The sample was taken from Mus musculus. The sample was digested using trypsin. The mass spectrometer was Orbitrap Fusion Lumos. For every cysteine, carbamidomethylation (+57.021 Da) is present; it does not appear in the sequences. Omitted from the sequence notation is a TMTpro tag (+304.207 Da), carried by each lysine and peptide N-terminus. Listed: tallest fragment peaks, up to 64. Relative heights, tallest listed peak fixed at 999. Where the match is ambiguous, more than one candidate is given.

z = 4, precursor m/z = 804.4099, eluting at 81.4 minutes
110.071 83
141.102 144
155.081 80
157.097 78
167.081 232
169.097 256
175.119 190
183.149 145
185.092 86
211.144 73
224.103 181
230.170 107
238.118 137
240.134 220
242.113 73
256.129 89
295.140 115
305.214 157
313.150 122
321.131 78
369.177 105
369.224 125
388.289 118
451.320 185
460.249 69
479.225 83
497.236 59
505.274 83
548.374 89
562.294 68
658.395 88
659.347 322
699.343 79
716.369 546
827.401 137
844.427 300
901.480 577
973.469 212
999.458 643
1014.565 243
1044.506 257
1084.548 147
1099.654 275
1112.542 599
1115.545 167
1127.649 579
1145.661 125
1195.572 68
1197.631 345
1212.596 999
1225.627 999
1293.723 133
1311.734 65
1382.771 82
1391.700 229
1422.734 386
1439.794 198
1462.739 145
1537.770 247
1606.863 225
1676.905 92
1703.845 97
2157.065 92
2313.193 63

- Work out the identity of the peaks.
  internal-AP-CO (141.102), internal-GP (155.081), internal-PS-CO (157.097), internal-PS-H2O (167.081), internal-AP (169.097), y1 (175.119), internal-LP-CO (183.149), internal-PS (185.092), internal-LP (211.144), internal-GPS-H2O (224.103), internal-PSA-H2O (238.118), internal-PAA (240.134), internal-GPS (242.113), internal-PSA (256.129), tag ion (305.214), internal-PSAG (313.150), internal-PAAE (369.177), internal-PAAEQ (497.236), y5 (505.274), y6 (562.294), b3-H3PO4 (658.395), y7 (659.347), y8-NH3 (699.343), y8 (716.369), b4 (827.401), y9 (844.427), b6-H3PO4 (901.480), y10 (973.469), b6 (999.458), b7-H3PO4 (1014.565), y11 (1044.506), a7 (1084.548), b7 (1112.542), y12 (1115.545), b8-H3PO4 (1127.649), y13-NH3 (1195.572), a8 (1197.631), y13 (1212.596), b8 (1225.627), b10-H3PO4 (1311.734), b11-H3PO4 (1382.771), b10-H2O (1391.700), y15 (1422.734), b12-H3PO4 (1439.794), b11-H2O (1462.739), b12 (1537.770), b14-H2O (1703.845), y25-H2O (2313.193)

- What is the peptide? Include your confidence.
  RQS(ph)AGDLLPSAGPSAPLPAAEQGPGGTTAR
How sure: very high, 99%

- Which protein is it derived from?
  TBC1 domain family member 12 (Tbc1d12, Q6A039), residues 203 to 232.

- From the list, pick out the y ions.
  y1, y5, y6, y7, y8, y9, y10, y11, y12, y13 and y15.